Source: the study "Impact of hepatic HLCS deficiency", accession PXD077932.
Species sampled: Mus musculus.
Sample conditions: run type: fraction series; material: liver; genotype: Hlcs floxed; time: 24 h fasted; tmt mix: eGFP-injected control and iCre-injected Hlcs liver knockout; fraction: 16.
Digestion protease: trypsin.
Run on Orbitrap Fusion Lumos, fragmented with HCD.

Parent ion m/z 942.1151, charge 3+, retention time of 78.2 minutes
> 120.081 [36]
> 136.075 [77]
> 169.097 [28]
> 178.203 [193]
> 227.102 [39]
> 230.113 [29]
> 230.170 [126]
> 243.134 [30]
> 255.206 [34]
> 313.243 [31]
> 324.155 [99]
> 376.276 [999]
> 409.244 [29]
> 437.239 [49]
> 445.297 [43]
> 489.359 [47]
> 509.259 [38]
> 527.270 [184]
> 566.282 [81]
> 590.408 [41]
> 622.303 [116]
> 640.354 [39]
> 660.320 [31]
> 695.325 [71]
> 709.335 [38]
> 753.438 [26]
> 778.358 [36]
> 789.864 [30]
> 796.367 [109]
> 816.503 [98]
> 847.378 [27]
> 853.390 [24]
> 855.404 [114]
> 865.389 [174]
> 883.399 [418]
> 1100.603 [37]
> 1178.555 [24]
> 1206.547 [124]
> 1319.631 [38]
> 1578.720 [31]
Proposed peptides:
* [TMT6plex]-GYGDSSSPPEIEEYAMELLC[Trioxidation]K[TMT6plex] - 0.90
PTMs: a TMT 6/10/11-plex tag on the N-terminus, trioxidation on C20 and a TMT 6/10/11-plex tag on K21; Elemental formula: C116[13C]8H192N24[15N]2O44S2; Calculated monoisotopic mass: 2823.3236 Da; Bond coverage: 10 of 20; Measured neutral mass: 2823.323 Da; Residues the ladder does not order: G1-D4, P8-E10, E12-E17
Explained peaks:
136.08 Y immonium
227.10 int PE
230.17 cleaved tag
243.13 int EI
324.16 int PPE
376.28 y1+
437.24 int PPEI
509.26 y2-H2O+
527.27 y2+
566.28 int PPEIE
622.30 b4+
640.35 y3+
695.33 int PPEIEE
709.34 b5+
753.44 y4+
778.36 b6-H2O+
796.37 b6+
855.40 a7+
865.39 b7-H2O+
883.40 b7+
1178.56 a10+
1206.55 b10+
1319.63 b11+